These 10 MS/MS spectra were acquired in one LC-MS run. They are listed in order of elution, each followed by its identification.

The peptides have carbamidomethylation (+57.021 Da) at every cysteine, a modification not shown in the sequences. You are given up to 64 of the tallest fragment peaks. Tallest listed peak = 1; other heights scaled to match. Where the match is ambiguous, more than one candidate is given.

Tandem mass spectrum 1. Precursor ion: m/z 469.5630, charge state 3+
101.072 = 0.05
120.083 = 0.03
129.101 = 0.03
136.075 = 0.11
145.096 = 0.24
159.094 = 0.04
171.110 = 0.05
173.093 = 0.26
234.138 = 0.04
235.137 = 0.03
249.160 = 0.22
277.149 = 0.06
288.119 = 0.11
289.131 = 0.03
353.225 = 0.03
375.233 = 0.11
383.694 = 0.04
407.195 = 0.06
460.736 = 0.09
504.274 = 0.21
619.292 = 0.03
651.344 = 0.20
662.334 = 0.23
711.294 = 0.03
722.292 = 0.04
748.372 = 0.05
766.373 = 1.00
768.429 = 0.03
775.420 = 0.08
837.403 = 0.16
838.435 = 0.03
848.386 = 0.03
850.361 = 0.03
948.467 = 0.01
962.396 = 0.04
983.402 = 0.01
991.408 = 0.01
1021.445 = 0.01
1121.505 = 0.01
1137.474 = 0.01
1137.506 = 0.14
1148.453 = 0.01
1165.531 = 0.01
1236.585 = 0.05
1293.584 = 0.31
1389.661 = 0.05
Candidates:
1) IGVWTKDCDNAK: 90%
Molecular formula: C60H95N17O20S; Mass error: +0.8 ppm
Ions assigned: y(11) (1293.58); y(9) (1137.51); b(2) (171.11); y(10) (1236.59); immonium W (159.09); y(1)-18 (129.10); y(7) (850.36)

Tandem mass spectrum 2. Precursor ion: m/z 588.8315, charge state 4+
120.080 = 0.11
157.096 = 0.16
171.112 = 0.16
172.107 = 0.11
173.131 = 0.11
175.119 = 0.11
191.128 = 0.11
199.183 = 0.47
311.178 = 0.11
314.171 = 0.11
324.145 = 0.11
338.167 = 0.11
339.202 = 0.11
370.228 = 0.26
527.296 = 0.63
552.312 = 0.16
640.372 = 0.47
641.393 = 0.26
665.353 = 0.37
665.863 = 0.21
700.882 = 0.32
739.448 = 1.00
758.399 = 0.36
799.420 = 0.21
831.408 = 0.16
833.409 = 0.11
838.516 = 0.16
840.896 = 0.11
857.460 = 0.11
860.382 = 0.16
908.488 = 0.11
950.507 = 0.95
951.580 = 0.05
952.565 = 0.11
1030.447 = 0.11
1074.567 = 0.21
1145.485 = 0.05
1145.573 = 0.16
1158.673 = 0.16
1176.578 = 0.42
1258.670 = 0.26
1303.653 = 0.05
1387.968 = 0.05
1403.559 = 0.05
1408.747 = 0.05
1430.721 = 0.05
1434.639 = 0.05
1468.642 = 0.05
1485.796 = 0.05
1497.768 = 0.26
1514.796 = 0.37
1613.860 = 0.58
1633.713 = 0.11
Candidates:
1) NKVNALVVNAALANNKELQNSK: 90%
Molecular formula: C100H174N32O33; Mass error: +2.0 ppm
Ions assigned: b(7) (739.45); b(5) (527.30); y(15) (1613.86); b(6) (640.37); y(14) (1514.80); y(12)^2+ (665.35); y(13)^2+ (700.88); b(7)^2+ (370.23); y(11) (1258.67); y(14)-17 (1497.77); y(9) (1074.57); b(8) (838.52); y(10) (1145.57); b(9) (952.57)

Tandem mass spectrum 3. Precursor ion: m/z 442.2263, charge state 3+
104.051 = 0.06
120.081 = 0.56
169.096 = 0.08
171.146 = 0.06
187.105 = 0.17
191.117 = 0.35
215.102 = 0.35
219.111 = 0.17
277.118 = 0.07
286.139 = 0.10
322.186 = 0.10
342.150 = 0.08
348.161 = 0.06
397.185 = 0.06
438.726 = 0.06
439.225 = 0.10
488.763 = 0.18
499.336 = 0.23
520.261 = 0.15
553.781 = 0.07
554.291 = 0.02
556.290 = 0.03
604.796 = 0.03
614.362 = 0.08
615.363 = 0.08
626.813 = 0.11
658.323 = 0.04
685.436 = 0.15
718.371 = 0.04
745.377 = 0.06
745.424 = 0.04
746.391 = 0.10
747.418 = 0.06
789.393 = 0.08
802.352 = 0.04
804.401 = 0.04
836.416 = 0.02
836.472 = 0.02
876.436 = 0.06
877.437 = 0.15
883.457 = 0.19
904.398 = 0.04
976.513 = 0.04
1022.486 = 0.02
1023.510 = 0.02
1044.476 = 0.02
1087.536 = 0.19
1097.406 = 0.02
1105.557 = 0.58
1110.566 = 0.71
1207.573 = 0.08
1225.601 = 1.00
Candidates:
1) VDAGEVRFEFR: 90%
Molecular formula: C59H89N17O18; Mass error: -0.1 ppm
Ions assigned: y(10) (1225.60); y(9) (1110.57); immonium F (120.08); b(2) (215.10); a(2) (187.11); b(3) (286.14); y(2) (322.19); y(10)-18 (1207.57); internal FE (277.12)

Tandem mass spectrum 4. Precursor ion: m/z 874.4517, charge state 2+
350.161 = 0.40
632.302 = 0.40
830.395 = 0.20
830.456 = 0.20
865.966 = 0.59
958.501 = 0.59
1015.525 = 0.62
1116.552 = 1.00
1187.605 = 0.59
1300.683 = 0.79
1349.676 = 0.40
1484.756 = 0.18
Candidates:
1) QGYVLATGGGIVEGAEAR: 90%
Molecular formula: C75H122N22O26; Mass error: -0.7 ppm
Ions assigned: y(12) (1116.55); y(14) (1300.68); y(11) (1015.53); y(10) (958.50); y(13) (1187.61); y(6) (632.30); b(9)-17 (830.40); b(16)-18 (1484.76)

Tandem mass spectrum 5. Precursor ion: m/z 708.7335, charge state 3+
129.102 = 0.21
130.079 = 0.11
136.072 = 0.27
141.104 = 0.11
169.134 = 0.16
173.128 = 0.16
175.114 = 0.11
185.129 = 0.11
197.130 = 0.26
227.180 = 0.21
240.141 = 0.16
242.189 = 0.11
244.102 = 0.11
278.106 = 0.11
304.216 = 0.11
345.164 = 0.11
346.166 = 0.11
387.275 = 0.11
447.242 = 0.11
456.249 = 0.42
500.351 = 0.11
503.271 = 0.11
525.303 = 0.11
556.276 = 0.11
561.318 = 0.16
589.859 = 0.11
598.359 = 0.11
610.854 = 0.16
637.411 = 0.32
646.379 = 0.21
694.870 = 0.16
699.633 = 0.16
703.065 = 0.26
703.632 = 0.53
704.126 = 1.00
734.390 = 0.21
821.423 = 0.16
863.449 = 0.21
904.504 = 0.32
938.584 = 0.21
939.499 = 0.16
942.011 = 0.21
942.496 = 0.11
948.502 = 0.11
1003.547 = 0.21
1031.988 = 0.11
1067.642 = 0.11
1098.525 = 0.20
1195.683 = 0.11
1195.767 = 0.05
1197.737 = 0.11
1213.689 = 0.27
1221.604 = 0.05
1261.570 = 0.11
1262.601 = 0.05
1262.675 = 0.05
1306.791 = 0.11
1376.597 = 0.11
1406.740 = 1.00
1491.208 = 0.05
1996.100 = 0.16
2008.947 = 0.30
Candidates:
1) KLTAERPDPIVAVVCGAVTK: 90%
Molecular formula: C93H162N26O28S; Mass error: +0.7 ppm
Ions assigned: b(8)^2+ (456.25); y(9) (904.50); y(12) (1213.69); p-17^3+ (703.07); y(18)^2+ (942.01); y(1)-18 (129.10); b(12)^2+ (646.38); y(7) (734.39); y(10) (1003.55); b(10)^2+ (561.32); b(11)^2+ (610.85); y(19) (1996.10); b(2) (242.19); b(8)-18^2+ (447.24); b(5)-18 (525.30); y(12)-18 (1195.68)

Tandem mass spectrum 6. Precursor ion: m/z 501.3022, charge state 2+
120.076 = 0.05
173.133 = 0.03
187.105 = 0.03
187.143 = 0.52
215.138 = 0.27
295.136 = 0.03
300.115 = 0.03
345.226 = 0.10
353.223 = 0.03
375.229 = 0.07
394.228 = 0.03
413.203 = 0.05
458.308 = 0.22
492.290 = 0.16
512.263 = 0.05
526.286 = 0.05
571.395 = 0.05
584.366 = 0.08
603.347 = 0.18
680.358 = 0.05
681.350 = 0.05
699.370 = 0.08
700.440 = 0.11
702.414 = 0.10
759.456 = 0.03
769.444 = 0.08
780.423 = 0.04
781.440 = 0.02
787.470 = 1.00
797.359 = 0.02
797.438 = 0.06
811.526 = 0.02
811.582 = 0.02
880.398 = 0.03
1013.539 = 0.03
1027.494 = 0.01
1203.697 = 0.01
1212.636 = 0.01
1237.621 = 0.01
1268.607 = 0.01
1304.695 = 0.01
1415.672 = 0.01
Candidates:
1) TLSELLGLR: 99%
Molecular formula: C44H80N12O14; Mass error: -1.8 ppm
Ions assigned: y(7) (787.47); a(2) (187.14); b(2) (215.14); y(4) (458.31); y(6) (700.44); y(3) (345.23); b(4)-18 (413.20); b(5)-18 (526.29); y(5) (571.40)

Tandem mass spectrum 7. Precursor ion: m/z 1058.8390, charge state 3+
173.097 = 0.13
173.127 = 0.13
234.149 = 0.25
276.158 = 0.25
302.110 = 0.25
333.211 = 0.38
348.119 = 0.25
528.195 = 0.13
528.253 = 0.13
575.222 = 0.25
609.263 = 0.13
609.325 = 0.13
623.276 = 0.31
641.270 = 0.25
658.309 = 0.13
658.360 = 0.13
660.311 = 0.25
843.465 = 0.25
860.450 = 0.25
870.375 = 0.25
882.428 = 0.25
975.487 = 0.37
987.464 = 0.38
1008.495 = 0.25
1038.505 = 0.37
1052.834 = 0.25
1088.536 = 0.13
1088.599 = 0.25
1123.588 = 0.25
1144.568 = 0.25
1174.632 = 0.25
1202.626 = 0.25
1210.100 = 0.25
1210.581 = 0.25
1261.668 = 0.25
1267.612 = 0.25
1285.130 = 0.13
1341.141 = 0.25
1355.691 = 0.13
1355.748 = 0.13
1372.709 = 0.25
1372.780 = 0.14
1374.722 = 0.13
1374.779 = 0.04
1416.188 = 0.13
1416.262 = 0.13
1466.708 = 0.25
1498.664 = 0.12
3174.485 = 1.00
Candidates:
1) YSDKFDMVLNCGSGVEGLNLDHYLNVSK: 90%
Molecular formula: C138H212N36O46S2; Mass error: +4.8 ppm
Ions assigned: p (3174.49); y(3) (333.21); y(8) (975.49); y(19)^2+ (1038.51); b(5)-18 (623.28); y(2) (234.15); y(7) (860.45); p-18^3+ (1052.83); y(21)^2+ (1144.57); y(22)^2+ (1210.10); y(23)^2+ (1267.61); y(24)^2+ (1341.14); y(12) (1372.71); b(3)-18 (348.12); y(10) (1202.63); y(11)^2+ (658.36); y(12)-17 (1355.69)

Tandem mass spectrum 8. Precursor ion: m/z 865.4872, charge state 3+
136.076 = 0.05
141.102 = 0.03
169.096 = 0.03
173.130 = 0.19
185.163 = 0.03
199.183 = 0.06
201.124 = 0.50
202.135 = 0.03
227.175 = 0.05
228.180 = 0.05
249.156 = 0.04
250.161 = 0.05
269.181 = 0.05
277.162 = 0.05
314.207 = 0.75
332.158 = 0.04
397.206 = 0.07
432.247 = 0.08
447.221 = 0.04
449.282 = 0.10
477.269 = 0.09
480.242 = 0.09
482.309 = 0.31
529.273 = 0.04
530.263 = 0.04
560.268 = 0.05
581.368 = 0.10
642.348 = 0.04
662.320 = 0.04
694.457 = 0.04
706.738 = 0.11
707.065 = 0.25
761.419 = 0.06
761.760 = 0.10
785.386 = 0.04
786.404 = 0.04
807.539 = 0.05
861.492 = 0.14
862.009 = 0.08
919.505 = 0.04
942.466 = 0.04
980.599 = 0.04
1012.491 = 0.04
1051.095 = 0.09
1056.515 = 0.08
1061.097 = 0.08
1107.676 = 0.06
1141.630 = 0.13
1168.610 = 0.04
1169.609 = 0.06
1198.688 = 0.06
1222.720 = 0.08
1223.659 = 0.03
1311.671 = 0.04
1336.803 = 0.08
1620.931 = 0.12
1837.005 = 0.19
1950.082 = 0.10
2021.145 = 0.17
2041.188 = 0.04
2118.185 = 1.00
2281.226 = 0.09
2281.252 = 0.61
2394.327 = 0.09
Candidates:
1) SIIYPALDTPSTLDKGDLIVPLPR: 99%
Molecular formula: C119H196N28O36; Mass error: +1.2 ppm
Ions assigned: y(20) (2118.19); b(3) (314.21); y(21) (2281.25); b(2) (201.12); y(4) (482.31); y(17) (1837.01); a(2) (173.13); y(19) (2021.15); y(16)^2+ (861.49); y(15) (1620.93); y(5) (581.37); y(18) (1950.08); b(4) (477.27); y(20)-17^2+ (1051.10); y(22) (2394.33); y(11) (1222.72); internal PALD (397.21); y(10) (1107.68); immonium Y (136.08); internal II (227.18); y(7) (807.54); internal YPA (332.16); internal PSTLDK (642.35); y(6) (694.46); internal PA-28 (141.10); internal PA (169.10)

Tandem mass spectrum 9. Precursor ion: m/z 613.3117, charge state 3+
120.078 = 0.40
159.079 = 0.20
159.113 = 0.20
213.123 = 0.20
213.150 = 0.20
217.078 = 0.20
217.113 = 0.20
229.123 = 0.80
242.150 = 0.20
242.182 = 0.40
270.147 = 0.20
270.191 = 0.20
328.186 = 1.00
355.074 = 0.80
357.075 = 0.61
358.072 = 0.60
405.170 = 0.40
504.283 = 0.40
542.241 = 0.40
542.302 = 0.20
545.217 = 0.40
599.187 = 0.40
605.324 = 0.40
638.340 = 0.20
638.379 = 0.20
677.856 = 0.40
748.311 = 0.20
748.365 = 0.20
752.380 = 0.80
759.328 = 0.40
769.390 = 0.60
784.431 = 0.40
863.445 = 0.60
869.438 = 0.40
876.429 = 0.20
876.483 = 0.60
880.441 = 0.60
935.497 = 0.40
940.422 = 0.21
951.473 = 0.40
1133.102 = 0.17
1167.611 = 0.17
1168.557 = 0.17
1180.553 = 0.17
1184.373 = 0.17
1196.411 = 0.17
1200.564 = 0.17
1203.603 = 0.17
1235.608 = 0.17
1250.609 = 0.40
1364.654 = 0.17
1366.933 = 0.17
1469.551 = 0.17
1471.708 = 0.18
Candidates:
1) [Acetyl]-SVVEITSEAQFTDLTR: 90%
Molecular formula: C79H128N20O30; Mass error: +1.5 ppm
Ions assigned: b(3) (328.19); y(6) (752.38); y(7) (880.44); immonium F (120.08); y(4) (504.28); y(5) (605.32); b(8)-18 (869.44); y(8) (951.47); y(11)-18 (1250.61); y(12)-17 (1364.65)

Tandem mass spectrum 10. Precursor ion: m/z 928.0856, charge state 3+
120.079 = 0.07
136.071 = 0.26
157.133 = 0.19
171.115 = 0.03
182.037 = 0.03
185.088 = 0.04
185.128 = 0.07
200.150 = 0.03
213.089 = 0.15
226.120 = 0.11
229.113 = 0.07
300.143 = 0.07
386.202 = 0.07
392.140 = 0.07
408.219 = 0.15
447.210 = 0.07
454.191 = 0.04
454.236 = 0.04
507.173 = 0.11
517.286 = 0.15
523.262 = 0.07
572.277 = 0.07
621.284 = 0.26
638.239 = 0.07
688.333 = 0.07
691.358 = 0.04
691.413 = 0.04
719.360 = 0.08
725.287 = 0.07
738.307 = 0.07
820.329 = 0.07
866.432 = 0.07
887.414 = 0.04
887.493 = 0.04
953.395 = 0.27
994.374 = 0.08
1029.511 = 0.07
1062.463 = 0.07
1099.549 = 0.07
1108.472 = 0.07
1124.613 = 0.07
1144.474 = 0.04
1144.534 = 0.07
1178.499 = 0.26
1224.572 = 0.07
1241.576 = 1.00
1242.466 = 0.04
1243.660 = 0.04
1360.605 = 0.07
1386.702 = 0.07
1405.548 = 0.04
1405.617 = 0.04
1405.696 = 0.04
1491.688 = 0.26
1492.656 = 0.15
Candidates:
1) AIDFEDFDPQISYPDYFDSLQEK: 90%
Molecular formula: C128H176N26O44; Mass error: +0.6 ppm
Ions assigned: y(10) (1241.58); b(8) (953.40); y(12) (1491.69); y(10)^2+ (621.28); b(10) (1178.50); a(2) (157.13); internal DP (213.09); internal PQ (226.12); internal DFED (507.17); y(6) (719.36); immonium F (120.08); b(2) (185.13); y(3)-18 (386.20); internal PDYFDS (725.29); y(7) (866.43); y(8) (1029.51); y(9) (1144.53); y(10)-17 (1224.57); b(12)-18 (1360.61); internal DPQI (454.24)

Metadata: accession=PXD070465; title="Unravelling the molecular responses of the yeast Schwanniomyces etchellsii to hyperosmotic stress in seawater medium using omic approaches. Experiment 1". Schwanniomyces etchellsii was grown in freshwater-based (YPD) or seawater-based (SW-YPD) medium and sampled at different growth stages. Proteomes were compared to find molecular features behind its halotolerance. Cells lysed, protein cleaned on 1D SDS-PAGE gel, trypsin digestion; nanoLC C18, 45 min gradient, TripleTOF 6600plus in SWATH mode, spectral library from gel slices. Recorded for this sample: organism: Schwanniomyces etchellsii; strain: CECT 11406; material: yeast cells. The digest was prepared with trypsin. Spectra from TripleTOF 6600+.